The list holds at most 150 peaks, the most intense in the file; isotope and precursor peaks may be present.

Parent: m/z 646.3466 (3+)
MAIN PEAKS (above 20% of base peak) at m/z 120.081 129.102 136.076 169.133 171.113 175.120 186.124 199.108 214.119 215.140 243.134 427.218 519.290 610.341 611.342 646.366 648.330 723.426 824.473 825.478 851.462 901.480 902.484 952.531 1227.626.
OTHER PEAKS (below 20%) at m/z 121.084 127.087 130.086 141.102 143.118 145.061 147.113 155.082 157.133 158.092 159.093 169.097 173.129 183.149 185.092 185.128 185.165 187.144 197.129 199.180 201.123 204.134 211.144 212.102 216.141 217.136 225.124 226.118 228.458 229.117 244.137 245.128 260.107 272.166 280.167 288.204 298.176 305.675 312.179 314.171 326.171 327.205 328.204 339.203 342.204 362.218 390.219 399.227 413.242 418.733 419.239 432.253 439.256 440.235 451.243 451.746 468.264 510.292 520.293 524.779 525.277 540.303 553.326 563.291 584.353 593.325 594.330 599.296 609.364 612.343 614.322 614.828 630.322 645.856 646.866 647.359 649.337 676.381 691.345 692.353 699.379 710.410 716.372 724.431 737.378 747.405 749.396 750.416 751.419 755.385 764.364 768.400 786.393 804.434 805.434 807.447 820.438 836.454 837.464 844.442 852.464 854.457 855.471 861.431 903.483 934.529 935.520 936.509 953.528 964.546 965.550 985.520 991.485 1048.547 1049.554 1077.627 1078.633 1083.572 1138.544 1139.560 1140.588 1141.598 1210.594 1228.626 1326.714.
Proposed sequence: TPVELAVSGMQTLGLQHR
Probability correct: 0.99
Other possibilities: nothing close
Intensity explained: 39%
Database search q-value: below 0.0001
Protein match: RBPJ-interacting and tubulin-associated protein 1 (RITA1, Q96K30)
Position in protein: 3-20
Protein's organism: Homo sapiens
Residues the ladder does not order: T1-P2
Matched peaks: y(5) 610.34, y(7) 824.47, y(5) iso1 611.34, y(1) 175.12, y(6) 723.43, a(2) 171.11, y(11) 1227.63, y(8) 952.53, b(2) 199.11, y(7) iso1 825.48, b(4) 427.22, y(3) 440.24, y(11) iso1 1228.63, int. PVE 326.17, b(9)-H2O 836.45, y(10) 1140.59, y(6) iso1 724.43, y(2) 312.18, b(7) 710.41, b(9) 854.46, b(3) 298.18, y(14)-NH3^2+ 747.41, y(8)-NH3 935.52, y(8) iso1 953.53, b(5) 540.30, y(4) 553.33, b(6)-H2O 593.33, y(11)^2+ 614.32, int. PVELA 510.29, y(5) iso2 612.34, int. ELA 314.17, y(8)-NH3^2+ 468.26, y(10) iso1 1141.60, int. VELA 413.24, y(6)^2+ 362.22, int. PVEL 439.26, y(11)-NH3 1210.59, y(5)^2+ 305.68, y(13)^2+ 699.38, int. VEL 342.20, int. PVELAV 609.36, y(9) 1083.57, y(1)-NH3 158.09, y(8)-H2O 934.53, y(11)^2+ iso1 614.83, y(12) 1326.71, a(4) 399.23, b(3)-H2O 280.17, y(15)^2+ 820.44, b(9)-H2O iso1 837.46, b(6)-H2O iso1 594.33, y(7)-NH3 807.45

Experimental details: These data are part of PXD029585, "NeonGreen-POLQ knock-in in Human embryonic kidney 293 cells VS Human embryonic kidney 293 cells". Sample organism: Homo sapiens. Sample details: strain: HEK-293T; material: nuclear extract; extract: mNeonGreen-Trap immunoprecipitation. The digestion used trypsin. The measurements used Orbitrap Exploris 480 as the mass spectrometer and HCD for fragmentation.